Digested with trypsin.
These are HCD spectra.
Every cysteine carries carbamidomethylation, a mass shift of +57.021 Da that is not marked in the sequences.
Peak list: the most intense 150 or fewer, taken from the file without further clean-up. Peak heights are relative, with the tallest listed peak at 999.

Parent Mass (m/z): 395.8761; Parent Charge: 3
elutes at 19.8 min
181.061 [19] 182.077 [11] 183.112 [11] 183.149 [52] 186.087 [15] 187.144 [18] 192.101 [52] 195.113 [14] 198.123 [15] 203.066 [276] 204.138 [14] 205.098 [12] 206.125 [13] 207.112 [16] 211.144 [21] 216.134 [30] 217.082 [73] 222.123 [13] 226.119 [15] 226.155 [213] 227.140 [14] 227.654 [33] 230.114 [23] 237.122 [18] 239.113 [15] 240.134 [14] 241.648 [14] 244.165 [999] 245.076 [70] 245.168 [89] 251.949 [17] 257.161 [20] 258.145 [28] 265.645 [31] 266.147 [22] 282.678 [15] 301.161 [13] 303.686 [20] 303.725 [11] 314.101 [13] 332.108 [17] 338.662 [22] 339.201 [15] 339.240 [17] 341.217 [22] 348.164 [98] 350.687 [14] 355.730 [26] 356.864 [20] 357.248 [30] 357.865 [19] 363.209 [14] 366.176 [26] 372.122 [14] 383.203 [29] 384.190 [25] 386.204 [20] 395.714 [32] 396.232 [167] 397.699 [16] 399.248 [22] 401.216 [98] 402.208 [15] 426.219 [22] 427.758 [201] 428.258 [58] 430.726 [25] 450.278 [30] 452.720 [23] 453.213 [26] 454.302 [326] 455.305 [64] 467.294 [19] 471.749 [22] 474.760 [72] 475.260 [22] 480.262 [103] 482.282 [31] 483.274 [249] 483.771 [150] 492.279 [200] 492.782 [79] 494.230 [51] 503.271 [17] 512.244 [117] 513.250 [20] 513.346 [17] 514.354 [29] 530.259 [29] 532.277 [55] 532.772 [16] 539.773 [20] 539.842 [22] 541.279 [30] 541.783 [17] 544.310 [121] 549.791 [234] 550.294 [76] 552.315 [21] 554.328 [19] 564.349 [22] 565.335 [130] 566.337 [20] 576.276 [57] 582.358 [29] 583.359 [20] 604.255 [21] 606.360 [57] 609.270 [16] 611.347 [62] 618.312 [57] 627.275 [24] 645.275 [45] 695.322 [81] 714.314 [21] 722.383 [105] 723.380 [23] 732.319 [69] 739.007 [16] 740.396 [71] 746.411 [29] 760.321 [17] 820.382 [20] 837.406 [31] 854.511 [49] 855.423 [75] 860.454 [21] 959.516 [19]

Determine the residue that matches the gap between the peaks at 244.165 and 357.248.
The peaks are 113.083 apart, matching leucine or isoleucine (L/I) with residue mass 113.084.

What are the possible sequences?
{"SDEGSKQPLPK": "secure"}

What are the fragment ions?
183.149 -> internal-PL-28; 198.123 -> internal-QP-28; 203.066 -> b2; 211.144 -> internal-PL; 216.134 -> internal-SK; 217.082 -> internal-DE-28; 226.119 -> internal-QP; 226.155 -> y2-18; 227.140 -> y2-17; 227.654 -> y4^2; 244.165 -> y2; 245.076 -> internal-DE; 245.168 -> y2 M+1; 257.161 -> internal-KQ; 314.101 -> b3-18; 332.108 -> b3; 339.201 -> internal-QPL; 339.240 -> y3-18; 355.730 -> y6^2; 357.248 -> y3; 399.248 -> y7^2; 401.216 -> internal-GSKQ; 427.758 -> y8^2; 428.258 -> y8^2 M+1; 454.302 -> y4; 455.305 -> y4 M+1; 467.294 -> internal-KQPL; 483.274 -> y9-18^2; 483.771 -> y9-18^2 M+1; 492.279 -> y9^2; 492.782 -> y9^2 M+1; 541.279 -> y10-17^2; 541.783 -> y10-17^2 M+1; 549.791 -> y10^2; 550.294 -> y10^2 M+1; 565.335 -> y5-17; 566.337 -> y5-17 M+1; 582.358 -> y5; 583.359 -> y5 M+1; 604.255 -> b6; 732.319 -> b7; 854.511 -> y8

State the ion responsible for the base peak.
You are looking at y2 at m/z 244.165, which corresponds to the last 2 residues (PK), charge 1+.

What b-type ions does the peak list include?
b2, b3, b6 and b7.

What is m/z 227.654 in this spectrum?
The ion y4^2 accounts for m/z 227.654: the last 4 residues (PLPK), charge 2+.

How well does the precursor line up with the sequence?
theoretical_mz=395.8752; error=+2.3 ppm.